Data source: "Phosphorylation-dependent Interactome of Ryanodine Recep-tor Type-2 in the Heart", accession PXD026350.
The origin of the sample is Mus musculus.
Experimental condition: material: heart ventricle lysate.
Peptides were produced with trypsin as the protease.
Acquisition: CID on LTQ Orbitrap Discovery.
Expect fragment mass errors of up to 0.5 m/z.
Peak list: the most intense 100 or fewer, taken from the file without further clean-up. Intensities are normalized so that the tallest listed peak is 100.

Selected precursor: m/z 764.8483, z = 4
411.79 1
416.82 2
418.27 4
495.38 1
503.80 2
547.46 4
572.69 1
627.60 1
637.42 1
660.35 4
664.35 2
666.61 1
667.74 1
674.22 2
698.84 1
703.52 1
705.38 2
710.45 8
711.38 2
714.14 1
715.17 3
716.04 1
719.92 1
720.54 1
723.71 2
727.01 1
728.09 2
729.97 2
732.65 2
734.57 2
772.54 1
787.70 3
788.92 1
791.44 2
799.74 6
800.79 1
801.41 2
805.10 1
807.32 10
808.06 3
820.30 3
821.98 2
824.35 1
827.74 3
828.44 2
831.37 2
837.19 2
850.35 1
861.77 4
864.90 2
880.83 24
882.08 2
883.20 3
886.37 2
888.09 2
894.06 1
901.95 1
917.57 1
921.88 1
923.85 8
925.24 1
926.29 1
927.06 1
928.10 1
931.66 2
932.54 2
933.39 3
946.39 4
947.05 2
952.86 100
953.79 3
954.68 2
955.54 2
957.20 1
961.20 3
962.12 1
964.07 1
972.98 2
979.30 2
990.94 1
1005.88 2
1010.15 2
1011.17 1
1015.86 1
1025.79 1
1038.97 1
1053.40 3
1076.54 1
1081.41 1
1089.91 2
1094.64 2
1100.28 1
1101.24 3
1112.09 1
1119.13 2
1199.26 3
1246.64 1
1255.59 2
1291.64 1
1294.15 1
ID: SLSEGYPTAQHEKM[Oxidation]LC[Carbamidomethyl]DSWC[Carbamidomethyl]IEAATR (firm, 98%)
Mods: oxidation on M14, carbamidomethylation on C16 and carbamidomethylation on C20
Molecular formula: C128H198N36O45S3
Calculated monoisotopic mass: 3055.3474 Da
Matched intensity: 47%
Bond coverage: 6 of 25
Protein: Very long-chain specific acyl-CoA dehydrogenase, mitochondrial (Acadvl, P50544)
Location: 589-614
Species: Mus musculus
Measured neutral mass: 3055.364 Da
Order not fixed by the main ion series: S1-L2, S3-K13, M14-W19, A23-R26
Peak identities:
952.86 y(24)(3+)
880.83 y(22)(3+) or b(22)(3+)
807.32 a(8) or y(20)(3+)
418.27 y(4)
660.35 y(6)
1199.26 b(20)(2+)
820.30 y(7)
715.17 b(13)(2+)
1119.13 b(19)(2+)
1255.59 b(21)(2+)